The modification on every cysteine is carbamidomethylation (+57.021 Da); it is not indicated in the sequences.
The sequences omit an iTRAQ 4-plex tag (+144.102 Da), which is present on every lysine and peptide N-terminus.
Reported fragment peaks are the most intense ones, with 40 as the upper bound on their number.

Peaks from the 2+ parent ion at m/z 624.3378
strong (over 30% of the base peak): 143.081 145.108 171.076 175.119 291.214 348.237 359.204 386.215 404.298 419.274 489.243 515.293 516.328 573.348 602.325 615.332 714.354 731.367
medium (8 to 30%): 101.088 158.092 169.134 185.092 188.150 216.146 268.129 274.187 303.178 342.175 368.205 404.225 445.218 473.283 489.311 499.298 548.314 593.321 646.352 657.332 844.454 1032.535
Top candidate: ASTLESGVPSR [99%]
Mods: only the fixed ones
Formula: C49[13C]3H90N15[15N]O19
Calculated monoisotopic mass: 1246.6639 Da
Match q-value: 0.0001
Fragment matches: 145.108 [intact tag], 158.092 [y(1)-NH3], 175.119 [y(1)], 185.092 [internal-PS], 188.150 [a(1)], 216.146 [b(1)], 303.178 [b(2)], 342.175 [y(3)-NH3], 359.204 [y(3)], 386.215 [b(3)-H2O], 404.225 [b(3)], 499.298 [b(4)-H2O], 515.293 [y(5)], 602.325 [y(6)], 615.332 [parent-H2O++], 646.352 [b(5)], 731.367 [y(7)], 844.454 [y(8)], 1032.535 [y(10)]

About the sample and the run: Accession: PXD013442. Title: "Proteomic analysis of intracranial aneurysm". The sample derives from Homo sapiens. Sample conditions: material: brain vessel tissue; groups in itraq mix: control and three intracranial aneurysm subgroups (pooled). The sample was digested using trypsin. The measurements used LTQ Orbitrap as the mass spectrometer and HCD for fragmentation.